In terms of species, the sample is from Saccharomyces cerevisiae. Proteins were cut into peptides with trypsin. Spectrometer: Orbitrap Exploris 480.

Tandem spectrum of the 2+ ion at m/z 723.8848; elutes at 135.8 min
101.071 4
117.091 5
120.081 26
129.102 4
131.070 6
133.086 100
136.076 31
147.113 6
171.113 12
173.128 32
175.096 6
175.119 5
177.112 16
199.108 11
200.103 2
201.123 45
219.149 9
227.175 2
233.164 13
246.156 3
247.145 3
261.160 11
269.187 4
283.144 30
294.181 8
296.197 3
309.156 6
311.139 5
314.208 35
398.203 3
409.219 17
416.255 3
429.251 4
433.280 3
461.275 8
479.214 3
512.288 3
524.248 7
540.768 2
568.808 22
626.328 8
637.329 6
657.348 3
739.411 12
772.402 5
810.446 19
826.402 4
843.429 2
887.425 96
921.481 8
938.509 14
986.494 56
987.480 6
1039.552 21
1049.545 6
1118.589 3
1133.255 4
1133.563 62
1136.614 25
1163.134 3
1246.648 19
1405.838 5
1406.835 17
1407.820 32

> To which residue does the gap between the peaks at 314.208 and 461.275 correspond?
A gap of 147.067 fits phenylalanine (F), residue mass 147.068.

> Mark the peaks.
175.119 y1 +R | 246.156 y2 +A | 409.219 y3 +Y | 524.248 y4 +D | 637.329 y5 +L | 887.425 y7 +YS | 986.494 y8 +V | 1133.563 y9 +F | 1246.648 y10 +L | 201.123 b2 +SL | 314.208 b3 +L | 461.275 b4 +F | 810.446 b7 +VYS | 296.197 b3-H2O | 173.128 a2 | 433.280 a4 | 219.149 int. FV-CO | 227.175 int. LL | 233.164 int. LF-CO | 247.145 int. FV | 261.160 int. LF | 479.214 int. YSLD | 120.081 Imm-F | 136.076 Imm-Y

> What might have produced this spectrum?
SLLFVYSLDYAR (confidence 99%)

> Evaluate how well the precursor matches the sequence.
The calculated value is m/z 723.8850, and the resulting error is -0.3 ppm.

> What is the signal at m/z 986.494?
The peak at m/z 986.494 is assigned to y8, which represents the last 8 residues (VYSLDYAR), charge 1+.

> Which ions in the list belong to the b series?
b2, b3, b4 and b7.

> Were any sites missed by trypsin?
None present.